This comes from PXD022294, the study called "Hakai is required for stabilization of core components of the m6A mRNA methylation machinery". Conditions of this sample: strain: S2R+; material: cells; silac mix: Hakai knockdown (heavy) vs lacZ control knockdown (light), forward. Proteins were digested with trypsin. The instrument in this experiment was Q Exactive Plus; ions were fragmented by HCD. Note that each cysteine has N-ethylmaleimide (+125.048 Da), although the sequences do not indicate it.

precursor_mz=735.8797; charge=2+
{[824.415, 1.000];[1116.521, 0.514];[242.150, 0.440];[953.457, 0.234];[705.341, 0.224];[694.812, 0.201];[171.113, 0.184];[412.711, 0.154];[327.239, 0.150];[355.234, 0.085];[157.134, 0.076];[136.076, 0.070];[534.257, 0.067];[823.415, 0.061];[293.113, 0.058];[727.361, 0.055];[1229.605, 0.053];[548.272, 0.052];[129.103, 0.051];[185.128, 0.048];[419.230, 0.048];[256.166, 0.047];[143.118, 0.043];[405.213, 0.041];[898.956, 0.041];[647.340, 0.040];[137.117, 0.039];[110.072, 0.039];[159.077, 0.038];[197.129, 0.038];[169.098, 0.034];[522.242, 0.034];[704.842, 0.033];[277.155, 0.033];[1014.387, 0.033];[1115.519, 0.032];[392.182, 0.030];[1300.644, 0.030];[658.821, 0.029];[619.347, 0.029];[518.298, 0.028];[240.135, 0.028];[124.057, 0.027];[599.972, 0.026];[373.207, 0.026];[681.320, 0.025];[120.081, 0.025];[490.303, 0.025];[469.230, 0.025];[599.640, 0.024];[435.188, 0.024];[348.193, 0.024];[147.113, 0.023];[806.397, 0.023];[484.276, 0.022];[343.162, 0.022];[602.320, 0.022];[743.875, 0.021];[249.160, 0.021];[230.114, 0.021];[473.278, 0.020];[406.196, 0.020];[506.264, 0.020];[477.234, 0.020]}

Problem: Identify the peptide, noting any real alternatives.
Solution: VAAIYEPPQESTR[Label:13C(6)15N(4)]
ID confidence: 0.99

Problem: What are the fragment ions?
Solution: 824.42 is y7 | 1116.52 is y9 | 242.15 is b3 | 953.46 is y8 | 171.11 is b2 | 412.71 is y7(2+) | 327.24 is a4 | 355.23 is b4 | 136.08 is Imm-Y | 293.11 is YE internal | 727.36 is y6 | 1229.61 is y10 | 185.13 is y1 | 419.23 is AAIY internal | 256.17 is AAI internal | 143.12 is a2 | 647.34 is b6 | 277.16 is IY internal | 1300.64 is y11 | 619.35 is a6 | 518.30 is b5 | 373.21 is y3 | 490.30 is a5 | 348.19 is AIY internal | 806.40 is y7-18 | 249.16 is IY-28 internal | 406.20 is IYE internal | 477.23 is y8(2+)

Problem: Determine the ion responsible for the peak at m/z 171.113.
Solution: Identity of m/z 171.113: b2 - the first 2 residues (VA), charge 1+.

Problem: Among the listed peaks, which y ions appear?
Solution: y1, y3, y6, y7, y8, y9, y10 and y11.

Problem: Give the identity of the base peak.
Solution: m/z 824.415, ion y7, the last 7 residues (PPQESTR), charge 1+.